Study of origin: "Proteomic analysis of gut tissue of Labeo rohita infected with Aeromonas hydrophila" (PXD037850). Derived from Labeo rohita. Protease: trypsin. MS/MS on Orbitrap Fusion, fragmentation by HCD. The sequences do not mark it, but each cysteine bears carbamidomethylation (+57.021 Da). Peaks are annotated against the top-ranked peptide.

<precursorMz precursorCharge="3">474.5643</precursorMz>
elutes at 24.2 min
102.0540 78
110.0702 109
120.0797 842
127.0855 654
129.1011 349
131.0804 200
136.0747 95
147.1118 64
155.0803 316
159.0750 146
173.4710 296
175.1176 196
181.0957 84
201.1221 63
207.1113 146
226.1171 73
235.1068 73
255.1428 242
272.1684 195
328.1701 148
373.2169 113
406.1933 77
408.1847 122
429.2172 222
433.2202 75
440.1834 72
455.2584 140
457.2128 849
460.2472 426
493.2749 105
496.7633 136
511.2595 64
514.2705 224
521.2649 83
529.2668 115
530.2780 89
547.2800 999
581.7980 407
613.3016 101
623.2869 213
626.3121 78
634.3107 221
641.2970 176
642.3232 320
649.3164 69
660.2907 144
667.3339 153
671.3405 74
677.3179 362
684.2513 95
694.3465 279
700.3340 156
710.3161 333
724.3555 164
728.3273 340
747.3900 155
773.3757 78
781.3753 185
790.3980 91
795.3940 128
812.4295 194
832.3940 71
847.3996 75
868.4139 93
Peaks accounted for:
m/z 547.2800: y5
m/z 457.2128: b4
m/z 120.0797: imm F
m/z 460.2472: y4
m/z 677.3179: y6-NH3
m/z 728.3273: b7
m/z 710.3161: b7-H2O
m/z 694.3465: y6
m/z 255.1428: y2-NH3
m/z 429.2172: a4
m/z 623.2869: b6-H2O
m/z 175.1176: y1
m/z 272.1684: y2
m/z 781.3753: y7
m/z 641.2970: b6
m/z 700.3340: a7
m/z 328.1701: b3
m/z 207.1113: int. SF-CO
m/z 529.2668: y5-H2O
m/z 373.2169: y3
m/z 613.3016: a6
m/z 868.4139: y8
m/z 102.0540: imm E
m/z 235.1068: int. SF
m/z 440.1834: b4-NH3
Match: RGNEPSSFSSTPR (near certain, 99%)
Modifications: none
Molecular formula: C58H92N20O22
Calculated mass: 1420.6695 Da
Explained intensity: 53%
Backbone bonds with an ion: 10 of 12
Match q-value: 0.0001
Source protein: Myosin-11-like isoform X1 (ROHU_015601, A0A498NNZ3)
Taxon: Labeo rohita
Neutral mass: 1420.671 Da
Order taken from the database: R1-N3